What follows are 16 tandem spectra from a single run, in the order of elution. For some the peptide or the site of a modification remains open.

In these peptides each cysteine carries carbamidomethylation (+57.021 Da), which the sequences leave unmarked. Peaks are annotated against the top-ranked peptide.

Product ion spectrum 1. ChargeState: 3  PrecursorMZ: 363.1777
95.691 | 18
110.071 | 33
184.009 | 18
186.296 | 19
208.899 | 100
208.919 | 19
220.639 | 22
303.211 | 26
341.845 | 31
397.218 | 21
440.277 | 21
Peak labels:
110.071,imm. H
220.639,y3++
303.211,y2
341.845,p-CH4SO+++
397.218,y6-H2O++
440.277,y3
Call: M(ox)EEELHKR
Conf.: probable, 90%
Protein: ATP-dependent Clp protease ATP-binding subunit ClpC (RAM_44790, A0A9R0P745)
Residues: 487-494

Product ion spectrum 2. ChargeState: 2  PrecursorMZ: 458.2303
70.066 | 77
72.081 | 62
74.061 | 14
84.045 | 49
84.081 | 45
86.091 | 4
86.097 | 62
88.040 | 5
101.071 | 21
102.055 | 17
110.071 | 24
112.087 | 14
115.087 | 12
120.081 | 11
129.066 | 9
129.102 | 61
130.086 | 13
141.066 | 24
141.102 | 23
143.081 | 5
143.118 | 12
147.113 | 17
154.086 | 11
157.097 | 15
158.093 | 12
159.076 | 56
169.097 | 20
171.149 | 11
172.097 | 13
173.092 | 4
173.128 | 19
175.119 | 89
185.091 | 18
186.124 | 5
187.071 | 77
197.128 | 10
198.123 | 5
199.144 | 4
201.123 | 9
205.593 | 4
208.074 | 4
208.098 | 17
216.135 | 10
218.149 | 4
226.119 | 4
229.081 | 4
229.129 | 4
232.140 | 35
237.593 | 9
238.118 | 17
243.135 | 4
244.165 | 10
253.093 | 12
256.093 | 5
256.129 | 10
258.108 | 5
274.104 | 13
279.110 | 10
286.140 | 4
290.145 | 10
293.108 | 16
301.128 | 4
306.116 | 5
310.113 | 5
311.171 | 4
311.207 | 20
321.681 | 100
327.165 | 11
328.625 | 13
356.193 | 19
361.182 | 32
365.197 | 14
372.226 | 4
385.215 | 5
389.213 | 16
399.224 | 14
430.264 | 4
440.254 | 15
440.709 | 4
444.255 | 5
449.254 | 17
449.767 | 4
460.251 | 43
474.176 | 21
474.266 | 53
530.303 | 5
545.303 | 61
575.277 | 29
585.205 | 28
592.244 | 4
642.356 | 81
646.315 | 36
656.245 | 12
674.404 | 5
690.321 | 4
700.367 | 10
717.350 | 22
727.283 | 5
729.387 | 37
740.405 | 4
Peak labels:
70.066,imm. P
84.045,imm. E-H2O
86.097,imm. L/I
102.055,imm. E
112.087,imm. R-NH3
141.102,PA-CO internal
157.097,SP-CO internal
158.093,y1-NH3
159.076,a2
169.097,PA internal
175.119,y1
185.091,SP internal
187.071,b2
232.140,y2
238.118,SPA-H2O internal
243.135,IE internal
256.093,b3-H2O
256.129,SPA internal
274.104,b3
321.681,y6++
356.193,y7-H2O++
361.182,y3
365.197,y7++
474.266,y4
545.303,y5
642.356,y6
729.387,y7
Call: GESPAIEGR
Conf.: secure, 99%
Protein: Enoyl-CoA hydratase (RAM_36825, A0A9R0UCA2)
Residues: 72-80

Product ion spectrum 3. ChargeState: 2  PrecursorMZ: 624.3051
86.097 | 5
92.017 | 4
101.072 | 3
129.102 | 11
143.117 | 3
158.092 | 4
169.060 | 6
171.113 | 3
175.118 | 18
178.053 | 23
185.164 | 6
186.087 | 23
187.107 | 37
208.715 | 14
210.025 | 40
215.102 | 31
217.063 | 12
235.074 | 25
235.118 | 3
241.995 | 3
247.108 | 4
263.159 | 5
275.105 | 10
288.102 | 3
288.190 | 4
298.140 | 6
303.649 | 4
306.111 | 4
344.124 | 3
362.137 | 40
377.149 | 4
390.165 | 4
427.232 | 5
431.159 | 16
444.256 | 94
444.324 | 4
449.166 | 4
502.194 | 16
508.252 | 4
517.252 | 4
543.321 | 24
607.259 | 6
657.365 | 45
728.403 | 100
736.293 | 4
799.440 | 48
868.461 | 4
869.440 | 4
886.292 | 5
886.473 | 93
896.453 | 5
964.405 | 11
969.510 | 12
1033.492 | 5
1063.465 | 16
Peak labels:
158.092,y1-NH3
175.118,y1
186.087,AN internal
187.107,a2
215.102,b2
217.063,M(ox)S-H2O internal
235.074,M(ox)S internal
247.108,VM(ox) internal
288.102,M(ox)SA-H2O internal
298.140,b3-CH4SO
306.111,M(ox)SA internal
344.124,b3-H2O
362.137,b3
377.149,M(ox)SAA internal
427.232,y4-NH3
431.159,b4-H2O
444.256,y4
449.166,b4
502.194,b5-H2O
508.252,y10-H2O++
517.252,y10++
543.321,y5
657.365,y6
728.403,y7
799.440,y8
868.461,y9-H2O
869.440,y9-NH3
886.473,y9
969.510,y10-CH4SO
1033.492,y10
Call: DVM(ox)SAANVPTAR
Conf.: secure, 99%
Protein: Phosphoribosylamine--glycine ligase (purD, A0A9R0P7T9)
Residues: 108-119

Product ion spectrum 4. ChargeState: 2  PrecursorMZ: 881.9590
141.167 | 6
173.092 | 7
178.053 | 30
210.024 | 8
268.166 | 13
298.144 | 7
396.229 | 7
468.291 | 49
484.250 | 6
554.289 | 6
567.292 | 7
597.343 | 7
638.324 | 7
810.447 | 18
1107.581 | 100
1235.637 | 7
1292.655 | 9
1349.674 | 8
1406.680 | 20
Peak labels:
173.092,b2
268.166,b3-H2O
396.229,b5-H2O
468.291,y4
554.289,y11++
567.292,b8-H2O
597.343,y5
638.324,b9-H2O
810.447,y8
1107.581,y11
1235.637,y13
1292.655,y14
1349.674,y15
1406.680,y16
Call: ATLAGGGGAPAEGGVEPPVR
Conf.: probable, 90%
Protein: DNA polymerase III subunit gamma/tau (dnaX, A0A9R0P7F1)
Residues: 384-403

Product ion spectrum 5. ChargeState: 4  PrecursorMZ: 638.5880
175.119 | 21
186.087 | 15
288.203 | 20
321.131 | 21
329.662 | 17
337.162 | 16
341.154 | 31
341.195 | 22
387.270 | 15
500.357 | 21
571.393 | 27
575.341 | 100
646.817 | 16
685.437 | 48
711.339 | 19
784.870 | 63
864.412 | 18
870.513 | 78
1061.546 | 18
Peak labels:
175.119,y1
186.087,GQ internal
288.203,y2
387.270,y3
500.357,y4
571.393,y5
575.341,b5
646.817,b12-H2O++
685.437,y6
711.339,b13-H2O++
784.870,b14++
870.513,y8
Call: RAPHLPFDSTSTEELGQNALVIR
Conf.: probable, 90%
Protein: Glucose-6-phosphate 1-dehydrogenase (zwf, A0A9R0U899)
Residues: 374-396

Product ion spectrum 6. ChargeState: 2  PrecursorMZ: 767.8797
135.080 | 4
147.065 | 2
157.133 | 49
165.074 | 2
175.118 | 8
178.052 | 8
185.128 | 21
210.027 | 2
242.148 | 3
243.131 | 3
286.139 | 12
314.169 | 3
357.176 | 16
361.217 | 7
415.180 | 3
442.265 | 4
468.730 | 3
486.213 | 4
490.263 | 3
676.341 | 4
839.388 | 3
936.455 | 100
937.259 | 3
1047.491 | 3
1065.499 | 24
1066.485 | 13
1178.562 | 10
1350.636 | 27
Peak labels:
157.133,a2
175.118,y1
185.128,b2
242.148,b3
243.131,LE internal
286.139,IGD internal
357.176,b4
361.217,y3
415.180,GDLE internal
468.730,y7++
490.263,y4
676.341,y5
839.388,y6
936.455,y7
1047.491,y8-H2O
1065.499,y8
1178.562,y9
1350.636,y11
Call: AIGDLEPYWESVR
Conf.: secure, 99%
Protein: Pyruvate carboxylase (RAM_08940, A0A9R0NT92)
Residues: 792-804

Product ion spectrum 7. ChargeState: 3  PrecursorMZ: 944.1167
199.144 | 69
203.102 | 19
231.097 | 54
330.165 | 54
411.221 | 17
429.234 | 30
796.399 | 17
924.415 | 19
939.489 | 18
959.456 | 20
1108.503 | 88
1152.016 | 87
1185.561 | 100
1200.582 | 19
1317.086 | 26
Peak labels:
199.144,b2
203.102,TE-CO internal
231.097,TE internal
330.165,VTE internal
411.221,b4-H2O
429.234,b4
924.415,y14++
959.456,y7
1108.503,y18++
1152.016,y19++
1185.561,y9
Call: VVTEVSPVGDFWEAEPEHQDYLQR
Conf.: probable, 90%
Protein: Peptide methionine sulfoxide reductase MsrA (msrA, A0A9R0P1N0)
Residues: 125-148

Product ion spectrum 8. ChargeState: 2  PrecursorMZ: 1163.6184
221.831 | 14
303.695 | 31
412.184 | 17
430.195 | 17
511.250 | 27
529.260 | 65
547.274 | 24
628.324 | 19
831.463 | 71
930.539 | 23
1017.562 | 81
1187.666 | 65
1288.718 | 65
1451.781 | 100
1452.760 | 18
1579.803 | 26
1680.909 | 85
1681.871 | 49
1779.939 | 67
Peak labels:
430.195,b5-H2O
529.260,b6-H2O
547.274,b6
628.324,b7-H2O
831.463,y7
930.539,y8
1017.562,y9
1187.666,y11
1288.718,y12
1451.781,y13
1680.909,y15
1779.939,y16
Call: TSSATVVTQYTGLSVSQLSQLR
Conf.: probable, 90%
Protein: Large ribosomal subunit protein uL10 (rplJ, A0A9R0U627)
Residues: 19-40

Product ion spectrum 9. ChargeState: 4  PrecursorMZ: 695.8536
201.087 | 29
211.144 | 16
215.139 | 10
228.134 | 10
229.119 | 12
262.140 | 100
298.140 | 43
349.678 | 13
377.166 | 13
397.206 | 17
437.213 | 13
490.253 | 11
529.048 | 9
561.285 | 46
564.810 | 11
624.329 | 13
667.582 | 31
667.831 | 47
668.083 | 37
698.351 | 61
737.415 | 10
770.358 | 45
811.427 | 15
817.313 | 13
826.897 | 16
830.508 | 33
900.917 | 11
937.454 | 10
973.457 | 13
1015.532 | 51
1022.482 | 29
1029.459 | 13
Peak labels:
201.087,AE internal
211.144,b2
228.134,NL internal
229.119,EV internal
262.140,y2
298.140,PAE internal
349.678,y6++
377.166,y3
397.206,y7-H2O++
437.213,HALD internal
490.253,y4
561.285,y5
564.810,y10++
624.329,b6
667.582,y25++++
667.831,y25++++ iso1
668.083,y25++++ iso2
698.351,y6
737.415,b7
811.427,y7
826.897,b16++
900.917,y16++
1015.532,y9
1022.482,y19++
Call: LPAEVNLVGSHGSEFDIGFIHALDDK
Conf.: probable, 90%
Protein: Trehalose-phosphatase/glycoside hydrolase (RAM_44495, A0A9R0UDW9)
Residues: 82-107

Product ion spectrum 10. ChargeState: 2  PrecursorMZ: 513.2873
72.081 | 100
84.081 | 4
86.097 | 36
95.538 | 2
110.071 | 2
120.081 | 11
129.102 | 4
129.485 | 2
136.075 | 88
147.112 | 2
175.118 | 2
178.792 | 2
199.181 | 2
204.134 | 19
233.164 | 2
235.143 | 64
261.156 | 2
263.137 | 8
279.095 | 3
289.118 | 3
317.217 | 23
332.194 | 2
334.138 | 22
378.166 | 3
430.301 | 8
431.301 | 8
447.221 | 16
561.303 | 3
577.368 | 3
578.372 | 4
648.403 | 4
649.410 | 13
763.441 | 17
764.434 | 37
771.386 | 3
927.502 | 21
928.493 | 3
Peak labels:
72.081,imm. V
84.081,imm. K-NH3
86.097,imm. L/I
120.081,imm. F
129.102,y1-H2O
136.075,imm. Y
147.112,y1
204.134,y2
233.164,FL-CO internal
235.143,a2
261.156,FL internal
263.137,b2
279.095,YD internal
317.217,y3
332.194,AFL internal
334.138,DAF internal
378.166,b3
430.301,y4
447.221,DAFL internal
577.368,y5
648.403,y6
763.441,y7
Call: VYDAFLLGK
Conf.: secure, 99%
Protein: S-adenosyl methyltransferase (RAM_46360, A0A9R0P7N4)
Residues: 13-21

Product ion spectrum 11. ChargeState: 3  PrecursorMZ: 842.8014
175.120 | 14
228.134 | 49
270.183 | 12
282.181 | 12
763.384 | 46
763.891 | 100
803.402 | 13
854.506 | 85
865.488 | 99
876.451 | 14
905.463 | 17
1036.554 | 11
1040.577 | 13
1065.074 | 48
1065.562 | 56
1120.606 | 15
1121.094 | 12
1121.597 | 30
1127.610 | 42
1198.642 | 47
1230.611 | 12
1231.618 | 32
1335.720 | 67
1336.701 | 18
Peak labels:
175.120,y1
228.134,VQ internal
270.183,b3
282.181,PAL internal
854.506,y8
865.488,y16++
876.451,b9-H2O
1036.554,y19++
1040.577,y9
1065.074,y20++
1120.606,y21-NH3++
1127.610,y10
1198.642,y11
1335.720,y12
Call: AVVQGNLDPALLHASWPVLAAEVR
Conf.: probable, 90%
Protein: Uroporphyrinogen decarboxylase (hemE, A0A9R0NV03)
Residues: 294-317

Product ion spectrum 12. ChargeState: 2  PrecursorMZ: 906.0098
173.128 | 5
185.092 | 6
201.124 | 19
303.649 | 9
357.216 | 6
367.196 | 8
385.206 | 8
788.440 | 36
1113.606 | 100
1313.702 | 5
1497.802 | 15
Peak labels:
173.128,a2
185.092,PS internal
201.124,b2
385.206,LPSS internal
788.440,y8
1113.606,y11
1313.702,y13
1497.802,y15
Call: SLLPSSLPEVPGLAFGAR
Conf.: probable, 90%
Protein: GAF domain-containing serine/threonine phosphatase (RAM_30195, A0A9R0UB02)
Residues: 179-196

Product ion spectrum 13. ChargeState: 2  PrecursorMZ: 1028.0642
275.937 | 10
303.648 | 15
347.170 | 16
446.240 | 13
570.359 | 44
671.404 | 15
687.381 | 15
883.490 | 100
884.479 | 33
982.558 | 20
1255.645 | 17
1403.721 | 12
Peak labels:
347.170,b4
446.240,b5
570.359,y6
671.404,y7
687.381,b8
883.490,y9
982.558,y10
1255.645,y13
Call: GFAAVVAALDSAVPDTPGGVLK
Conf.: probable, 90%
Protein: Dihydroxyacetone kinase (RAM_39800, A0A9R0P551)
Residues: 45-66

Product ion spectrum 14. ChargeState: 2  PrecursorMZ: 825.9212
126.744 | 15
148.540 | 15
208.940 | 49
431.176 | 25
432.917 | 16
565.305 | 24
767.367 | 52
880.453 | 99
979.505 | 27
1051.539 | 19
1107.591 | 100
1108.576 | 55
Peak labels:
431.176,b4
565.305,y4
767.367,y6
880.453,y7
979.505,y8
1107.591,y10
Call: ATEELGAVLSDLNYR
Conf.: probable, 90%
Protein: 6-carboxy-5,6,7,8-tetrahydropterin synthase (RAM_42885, A0A9R0P684)
Residues: 55-69

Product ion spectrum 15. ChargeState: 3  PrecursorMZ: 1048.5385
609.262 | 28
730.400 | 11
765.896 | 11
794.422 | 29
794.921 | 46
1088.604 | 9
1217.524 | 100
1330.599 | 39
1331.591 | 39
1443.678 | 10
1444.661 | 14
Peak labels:
609.262,y10++
730.400,b14++
765.896,b15++
794.422,b16++
794.921,b16++ iso1
1088.604,b11
1217.524,y10
1330.599,y11
1331.591,y11 iso1
1443.678,y12
Call: IGVPIHAVDSVLEEAGLIIPDEQEDEVEK
Conf.: probable, 90%
Protein: BFN domain-containing protein (RAM_25395, A0A9R0NZI2)
Residues: 111-139

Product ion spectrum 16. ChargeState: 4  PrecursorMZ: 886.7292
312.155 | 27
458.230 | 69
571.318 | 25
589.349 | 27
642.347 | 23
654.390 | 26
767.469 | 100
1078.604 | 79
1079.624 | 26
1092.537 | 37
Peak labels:
458.230,y4
571.318,y5
589.349,b11++
642.347,y6
654.390,b6
767.469,b7
1078.604,b10
Call: RGVELVLPVDVLAATGFAADAEHEVVAATAIPADR
Conf.: uncertain, 60%

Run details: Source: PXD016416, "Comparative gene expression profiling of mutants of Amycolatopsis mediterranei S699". The specimen is from Amycolatopsis mediterranei S699. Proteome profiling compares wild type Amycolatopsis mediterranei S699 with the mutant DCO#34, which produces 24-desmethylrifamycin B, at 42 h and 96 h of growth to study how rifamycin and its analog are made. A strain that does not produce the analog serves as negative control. Sample details: material: cells. Enzyme: trypsin. The mass spectrometer used for acquisition was Q Exactive.